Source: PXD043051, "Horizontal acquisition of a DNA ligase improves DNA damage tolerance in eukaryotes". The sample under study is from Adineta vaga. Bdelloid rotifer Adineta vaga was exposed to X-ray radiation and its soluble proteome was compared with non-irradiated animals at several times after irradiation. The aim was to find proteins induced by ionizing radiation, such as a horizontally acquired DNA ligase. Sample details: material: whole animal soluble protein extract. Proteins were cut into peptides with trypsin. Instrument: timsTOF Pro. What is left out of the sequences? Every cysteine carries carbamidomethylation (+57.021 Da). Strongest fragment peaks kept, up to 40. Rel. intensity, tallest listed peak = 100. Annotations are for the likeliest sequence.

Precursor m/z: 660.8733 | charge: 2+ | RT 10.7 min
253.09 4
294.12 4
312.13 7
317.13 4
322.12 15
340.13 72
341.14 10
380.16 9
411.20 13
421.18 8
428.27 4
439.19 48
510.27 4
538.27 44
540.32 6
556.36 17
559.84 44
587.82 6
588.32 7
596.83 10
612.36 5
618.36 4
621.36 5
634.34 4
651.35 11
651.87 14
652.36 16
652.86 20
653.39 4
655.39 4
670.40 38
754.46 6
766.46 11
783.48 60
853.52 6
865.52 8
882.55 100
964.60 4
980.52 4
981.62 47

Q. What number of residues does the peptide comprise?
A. 12 residues.

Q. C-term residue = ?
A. K = lysine.

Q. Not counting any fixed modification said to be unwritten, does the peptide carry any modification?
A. No.

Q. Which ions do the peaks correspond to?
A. 253.09 is internal-DH, 312.13 is a3, 322.12 is b3-H2O, 340.13 is b3, 411.20 is a4, 421.18 is b4-H2O, 439.19 is b4, 538.27 is b5, 556.36 is y5, 559.84 is y10++, 587.82 is b11++, 651.35 is b6, 651.87 is parent-H2O++, 652.36 is parent-NH3++, 652.86 is parent-NH3++ isotope, 670.40 is y6, 766.46 is y7-NH3, 783.48 is y7, 865.52 is y8-NH3, 882.55 is y8, 964.60 is y9-NH3, 981.62 is y9

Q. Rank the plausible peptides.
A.
  SDHVVLNGRPVK (very high)

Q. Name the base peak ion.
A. Ion: y8. m/z: 882.55. Corresponds to the last 8 residues (VLNGRPVK), charge 1+.

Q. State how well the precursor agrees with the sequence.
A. The theoretical m/z is 660.8728, which gives an error of +0.8 ppm.